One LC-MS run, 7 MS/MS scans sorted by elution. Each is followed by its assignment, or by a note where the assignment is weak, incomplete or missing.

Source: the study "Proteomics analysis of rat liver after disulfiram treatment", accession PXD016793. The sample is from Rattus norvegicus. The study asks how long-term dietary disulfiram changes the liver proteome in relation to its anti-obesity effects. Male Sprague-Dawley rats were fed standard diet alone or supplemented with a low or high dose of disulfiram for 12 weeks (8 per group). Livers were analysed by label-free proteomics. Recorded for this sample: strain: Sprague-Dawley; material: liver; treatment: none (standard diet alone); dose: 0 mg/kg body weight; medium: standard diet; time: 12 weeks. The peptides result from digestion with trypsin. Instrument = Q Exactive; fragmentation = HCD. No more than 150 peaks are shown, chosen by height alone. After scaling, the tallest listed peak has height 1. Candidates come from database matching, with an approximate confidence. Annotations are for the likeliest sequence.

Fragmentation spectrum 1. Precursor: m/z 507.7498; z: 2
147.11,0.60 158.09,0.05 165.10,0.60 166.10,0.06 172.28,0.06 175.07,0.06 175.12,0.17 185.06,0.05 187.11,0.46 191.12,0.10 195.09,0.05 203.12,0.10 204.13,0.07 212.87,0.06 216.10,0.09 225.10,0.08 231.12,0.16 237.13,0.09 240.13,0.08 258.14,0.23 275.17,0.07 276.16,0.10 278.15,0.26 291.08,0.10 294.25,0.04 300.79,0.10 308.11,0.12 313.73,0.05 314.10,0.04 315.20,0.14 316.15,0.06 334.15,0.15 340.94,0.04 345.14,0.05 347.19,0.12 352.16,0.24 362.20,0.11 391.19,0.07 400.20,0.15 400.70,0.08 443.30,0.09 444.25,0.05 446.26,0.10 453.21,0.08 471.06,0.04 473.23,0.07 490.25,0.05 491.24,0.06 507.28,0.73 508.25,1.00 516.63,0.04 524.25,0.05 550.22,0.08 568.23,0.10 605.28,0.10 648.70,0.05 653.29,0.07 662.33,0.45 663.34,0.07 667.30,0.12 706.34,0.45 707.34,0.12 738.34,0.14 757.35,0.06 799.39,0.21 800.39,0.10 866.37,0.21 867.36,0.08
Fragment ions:
147.11	y1+
187.11	a2+
225.10	int HS
237.13	int VH
258.14	y2-H2O+
276.16	y2+
316.15	int SEV
347.19	y3+
352.16	b3+
391.19	y7-H2O++
400.20	y7++
400.70	y7++ 13C
446.26	y4+
453.21	int VHSE
550.22	b5-H2O+
568.23	b5+
662.33	y6+
663.34	y6+ 13C
667.30	b6+
738.34	b7+
799.39	y7+
800.39	y7+ 13C
Candidate sequences: {"DVHSEVAEK via the M+1 peak": "almost certain, 99%"}
Calculated monoisotopic mass: 1012.4825 Da; Matched intensity: 37%; Bonds covered: 6 of 8; Organism: Rattus norvegicus; Measured neutral mass: 1013.485 Da (M+1 peak); Stretches of unproven order: D1-V2, S4-E5

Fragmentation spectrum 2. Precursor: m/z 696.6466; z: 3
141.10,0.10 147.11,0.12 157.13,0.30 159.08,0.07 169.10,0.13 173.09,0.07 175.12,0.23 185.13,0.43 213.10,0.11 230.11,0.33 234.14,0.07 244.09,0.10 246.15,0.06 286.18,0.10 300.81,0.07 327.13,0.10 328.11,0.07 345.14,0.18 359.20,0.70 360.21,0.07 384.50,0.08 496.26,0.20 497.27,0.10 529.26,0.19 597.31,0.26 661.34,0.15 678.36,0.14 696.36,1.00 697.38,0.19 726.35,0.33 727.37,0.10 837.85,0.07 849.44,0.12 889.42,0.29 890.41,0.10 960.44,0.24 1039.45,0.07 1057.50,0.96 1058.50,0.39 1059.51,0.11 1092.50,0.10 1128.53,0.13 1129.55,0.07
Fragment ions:
141.10	int AP-CO
157.13	a2+
169.10	int AP
173.09	int AT
175.12	y1+
185.13	b2+
230.11	int TQ
244.09	int QN(+0.98)
286.18	b3+
327.13	int TQN(+0.98)-H2O
345.14	int TQN(+0.98)
359.20	y3+
360.21	y3+ 13C
496.26	y4+
497.27	y4+ 13C
529.26	b5+
597.31	y5+
726.35	y6+
837.85	y16++
889.42	y7+
890.41	y7+ 13C
960.44	y8+
1057.50	y9+
1058.50	y9+ 13C
1059.51	y9+ 13C2
1128.53	y10+
Candidate sequences: {"LATQN(+0.98)GDGSDAPAYETHPSR": "highly likely, 90%"}
Calculated monoisotopic mass: 2086.9192 Da; Precursor mass error: -0.6 ppm; Matched intensity: 70%; Bonds covered: 13 of 19; Organism: Rattus norvegicus; Measured neutral mass: 2086.918 Da; Stretches of unproven order: L1-A2, G6-D10, P18-S19

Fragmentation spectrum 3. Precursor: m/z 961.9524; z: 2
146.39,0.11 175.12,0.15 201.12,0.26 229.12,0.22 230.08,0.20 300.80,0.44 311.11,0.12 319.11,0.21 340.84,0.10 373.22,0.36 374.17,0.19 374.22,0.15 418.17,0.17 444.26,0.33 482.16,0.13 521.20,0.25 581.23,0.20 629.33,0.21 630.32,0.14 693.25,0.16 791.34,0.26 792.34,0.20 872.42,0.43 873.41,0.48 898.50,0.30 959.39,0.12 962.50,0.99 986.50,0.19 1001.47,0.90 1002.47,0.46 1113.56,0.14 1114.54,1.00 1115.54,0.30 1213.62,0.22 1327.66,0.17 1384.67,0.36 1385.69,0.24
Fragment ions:
175.12	y1+
201.12	a2+
229.12	b2+
311.11	int YM(+15.99)
319.11	int M(+15.99)GN
373.22	y3+
374.17	b3-H2O+
374.22	y3+ 13C
418.17	int M(+15.99)GNV
444.26	y4+
521.20	b4-H2O+
629.33	y6+
693.25	b6-NH3+
791.34	b7-H2O+
792.34	b7-H2O+ 13C
872.42	y9+
1001.47	y10+
1002.47	y10+ 13C
1114.54	y11+
1115.54	y11+ 13C
1213.62	y12+
1327.66	y13+
1384.67	y14+
Candidate sequences: {"EVYM(+15.99)GNVIQ(+0.98)GGEGQAPTR": "more likely than not, 70%", "EVYM(+15.99)GNVIQGGEGQ(+0.98)APTR": "less likely, 25%"}
Organism: Rattus norvegicus; Measured neutral mass: 1921.890 Da

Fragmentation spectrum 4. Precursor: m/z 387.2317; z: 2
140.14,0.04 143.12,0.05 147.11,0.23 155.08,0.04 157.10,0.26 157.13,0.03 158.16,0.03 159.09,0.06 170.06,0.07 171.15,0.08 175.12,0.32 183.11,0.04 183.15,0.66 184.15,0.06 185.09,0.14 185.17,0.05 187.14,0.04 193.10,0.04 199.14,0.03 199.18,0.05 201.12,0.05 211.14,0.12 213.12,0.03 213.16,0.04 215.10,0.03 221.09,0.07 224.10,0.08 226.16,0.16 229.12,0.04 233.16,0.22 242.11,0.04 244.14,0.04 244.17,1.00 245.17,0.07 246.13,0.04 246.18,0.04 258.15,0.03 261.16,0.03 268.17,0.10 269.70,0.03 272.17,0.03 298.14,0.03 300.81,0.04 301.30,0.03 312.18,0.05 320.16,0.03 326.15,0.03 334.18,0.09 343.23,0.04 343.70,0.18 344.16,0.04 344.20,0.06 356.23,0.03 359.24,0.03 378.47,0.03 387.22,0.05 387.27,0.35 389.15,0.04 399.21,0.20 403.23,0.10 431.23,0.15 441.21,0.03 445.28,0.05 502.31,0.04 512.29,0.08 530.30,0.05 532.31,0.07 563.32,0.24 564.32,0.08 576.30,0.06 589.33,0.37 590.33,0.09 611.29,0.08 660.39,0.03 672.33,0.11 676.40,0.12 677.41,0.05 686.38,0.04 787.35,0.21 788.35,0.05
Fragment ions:
147.11	y1+
183.15	a2+
184.15	a2+ 13C
211.14	b2+
226.16	y2-H2O+
244.17	y2+
245.17	y2+ 13C
268.17	b3+
320.16	int GYV
334.18	int IGY
343.23	y3+
403.23	a4+
431.23	b4+
530.30	b5+
563.32	y5+
564.32	y5+ 13C
676.40	y6+
677.41	y6+ 13C
Candidate sequences: {"PIGYVPK": "almost certain, 98%"}
Calculated monoisotopic mass: 772.4483 Da; Precursor mass error: +0.7 ppm; Matched intensity: 42%; Bonds covered: 6 of 6; Organism: Rattus norvegicus; Measured neutral mass: 772.449 Da; Stretches of unproven order: none

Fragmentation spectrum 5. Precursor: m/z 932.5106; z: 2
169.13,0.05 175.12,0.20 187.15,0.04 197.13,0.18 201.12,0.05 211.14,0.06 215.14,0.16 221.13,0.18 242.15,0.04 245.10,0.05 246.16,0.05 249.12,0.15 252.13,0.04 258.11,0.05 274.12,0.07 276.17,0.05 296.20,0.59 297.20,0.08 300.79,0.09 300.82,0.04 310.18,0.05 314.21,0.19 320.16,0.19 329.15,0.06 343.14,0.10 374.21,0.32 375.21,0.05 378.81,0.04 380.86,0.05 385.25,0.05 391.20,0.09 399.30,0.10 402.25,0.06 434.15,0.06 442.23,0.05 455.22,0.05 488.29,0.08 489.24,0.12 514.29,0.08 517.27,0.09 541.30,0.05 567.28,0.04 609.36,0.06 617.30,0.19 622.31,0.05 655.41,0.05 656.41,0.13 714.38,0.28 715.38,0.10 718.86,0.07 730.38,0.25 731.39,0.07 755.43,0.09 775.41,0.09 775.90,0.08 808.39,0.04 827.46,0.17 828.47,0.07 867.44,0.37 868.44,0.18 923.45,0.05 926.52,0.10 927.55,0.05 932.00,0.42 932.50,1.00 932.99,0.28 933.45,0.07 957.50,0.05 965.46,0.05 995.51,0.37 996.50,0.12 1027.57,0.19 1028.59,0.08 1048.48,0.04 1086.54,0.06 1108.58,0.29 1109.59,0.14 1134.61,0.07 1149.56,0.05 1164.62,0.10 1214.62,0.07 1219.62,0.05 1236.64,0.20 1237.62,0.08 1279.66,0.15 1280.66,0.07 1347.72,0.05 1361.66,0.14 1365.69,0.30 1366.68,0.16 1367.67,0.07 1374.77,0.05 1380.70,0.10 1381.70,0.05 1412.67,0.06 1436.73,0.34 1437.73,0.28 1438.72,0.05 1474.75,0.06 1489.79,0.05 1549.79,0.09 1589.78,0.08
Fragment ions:
175.12	y1+
187.15	a2+
197.13	b2-H2O+
201.12	int TV
215.14	b2+
242.15	int QI
246.16	y2+
258.11	int EQ
296.20	b3-H2O+
297.20	b3-H2O+ 13C
314.21	b3+
329.15	int AEQ
374.21	y3+
375.21	y3+ 13C
442.23	int IAEQ
489.24	y4+
609.36	b6-H2O+
617.30	y5+
718.86	y12++
730.38	y6+
731.39	y6+ 13C
755.43	b7+
775.41	y13++
775.90	y13++ 13C
867.44	y7+
868.44	y7+ 13C
932.00	parent++
932.50	parent++ 13C
995.51	y8+
996.50	y8+ 13C
1108.58	y9+
1109.59	y9+ 13C
1219.62	y10-NH3+
1236.64	y10+
1365.69	y11+
1374.77	b12+
1436.73	y12+
1437.73	y12+ 13C
1489.79	b13+
1549.79	y13+
Candidate sequences: {"LTVIAEQIQHLQDQAR via the M+1 peak": "almost certain, 99%"}
Calculated monoisotopic mass: 1862.0010 Da; Matched intensity: 58%; Bonds covered: 14 of 15; Organism: Rattus norvegicus; Measured neutral mass: 1863.007 Da (M+1 peak); Stretches of unproven order: L1-T2

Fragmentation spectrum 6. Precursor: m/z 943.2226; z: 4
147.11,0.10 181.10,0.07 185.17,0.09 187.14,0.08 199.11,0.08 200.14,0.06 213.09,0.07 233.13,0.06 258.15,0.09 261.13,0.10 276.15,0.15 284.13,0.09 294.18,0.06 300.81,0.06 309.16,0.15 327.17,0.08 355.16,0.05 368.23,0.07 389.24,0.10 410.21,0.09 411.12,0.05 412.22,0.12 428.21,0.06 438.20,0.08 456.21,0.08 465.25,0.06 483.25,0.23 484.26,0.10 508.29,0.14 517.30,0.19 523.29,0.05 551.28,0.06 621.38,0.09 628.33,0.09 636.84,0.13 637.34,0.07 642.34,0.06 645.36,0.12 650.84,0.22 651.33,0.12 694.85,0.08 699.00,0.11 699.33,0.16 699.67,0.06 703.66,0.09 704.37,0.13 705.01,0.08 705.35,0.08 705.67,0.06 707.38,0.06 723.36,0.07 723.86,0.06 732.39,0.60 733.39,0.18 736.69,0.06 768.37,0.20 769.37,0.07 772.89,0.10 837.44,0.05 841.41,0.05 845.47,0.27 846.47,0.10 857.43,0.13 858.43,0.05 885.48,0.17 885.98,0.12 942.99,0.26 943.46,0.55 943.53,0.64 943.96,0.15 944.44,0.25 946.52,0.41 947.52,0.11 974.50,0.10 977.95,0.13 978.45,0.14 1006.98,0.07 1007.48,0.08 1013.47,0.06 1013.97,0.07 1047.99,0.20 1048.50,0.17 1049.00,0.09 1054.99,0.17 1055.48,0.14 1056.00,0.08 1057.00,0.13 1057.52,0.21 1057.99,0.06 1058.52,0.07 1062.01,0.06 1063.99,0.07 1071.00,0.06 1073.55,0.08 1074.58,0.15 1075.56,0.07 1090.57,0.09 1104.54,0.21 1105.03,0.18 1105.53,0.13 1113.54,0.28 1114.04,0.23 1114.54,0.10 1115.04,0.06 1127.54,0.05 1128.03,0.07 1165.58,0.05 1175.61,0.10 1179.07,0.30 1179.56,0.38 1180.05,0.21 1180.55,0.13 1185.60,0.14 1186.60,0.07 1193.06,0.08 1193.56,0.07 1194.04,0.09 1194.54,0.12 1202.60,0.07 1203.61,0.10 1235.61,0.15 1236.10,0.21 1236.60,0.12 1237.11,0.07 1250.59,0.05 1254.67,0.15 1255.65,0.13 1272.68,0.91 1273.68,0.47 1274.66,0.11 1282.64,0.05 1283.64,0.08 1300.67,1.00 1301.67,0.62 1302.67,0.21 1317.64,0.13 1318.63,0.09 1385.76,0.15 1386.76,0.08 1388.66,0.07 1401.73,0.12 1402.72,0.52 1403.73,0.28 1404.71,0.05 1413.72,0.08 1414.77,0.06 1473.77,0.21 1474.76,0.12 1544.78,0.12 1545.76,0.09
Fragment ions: nothing assigned
Candidate sequences: unidentified
Measured neutral mass: 3768.861 Da

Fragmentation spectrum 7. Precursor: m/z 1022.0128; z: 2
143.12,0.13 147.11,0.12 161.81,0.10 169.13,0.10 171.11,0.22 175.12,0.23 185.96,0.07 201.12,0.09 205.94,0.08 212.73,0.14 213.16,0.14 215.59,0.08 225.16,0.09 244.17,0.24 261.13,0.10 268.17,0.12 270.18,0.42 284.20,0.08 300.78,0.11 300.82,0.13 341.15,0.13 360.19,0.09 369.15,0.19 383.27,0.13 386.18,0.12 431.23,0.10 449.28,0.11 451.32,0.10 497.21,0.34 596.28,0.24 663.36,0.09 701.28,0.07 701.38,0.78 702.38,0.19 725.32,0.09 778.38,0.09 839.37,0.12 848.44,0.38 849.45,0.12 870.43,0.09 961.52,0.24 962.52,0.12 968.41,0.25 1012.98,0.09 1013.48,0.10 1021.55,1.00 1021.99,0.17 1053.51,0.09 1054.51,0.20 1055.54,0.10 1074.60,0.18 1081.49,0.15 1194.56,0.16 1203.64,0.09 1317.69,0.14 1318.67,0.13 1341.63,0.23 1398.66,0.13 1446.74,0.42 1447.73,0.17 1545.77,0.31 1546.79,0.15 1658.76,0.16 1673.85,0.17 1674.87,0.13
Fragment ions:
175.12	y1+
213.16	int VL
341.15	a4+
369.15	b4+
497.21	b5+
596.28	b6+
701.38	y6+
725.32	b7+
839.37	b8+
848.44	y7+
849.45	y7+ 13C
961.52	y8+
962.52	y8+ 13C
968.41	b9+
1012.98	parent-NH3++
1074.60	y9+
1081.49	b10+
1194.56	b11+
1203.64	y10+
1317.69	y11+
1341.63	b12+
1446.74	y12+
1447.73	y12+ 13C
1673.85	y14+
1674.87	y14+ 13C
Candidate sequences: {"GSSHQVENEILFPGC(+57.02)VLR via the M+1 peak": "almost certain, 99%"}
Calculated monoisotopic mass: 2041.0051 Da; Matched intensity: 46%; Bonds covered: 10 of 17; Measured neutral mass: 2042.011 Da (M+1 peak); Stretches of unproven order: G1-H4, P13-L17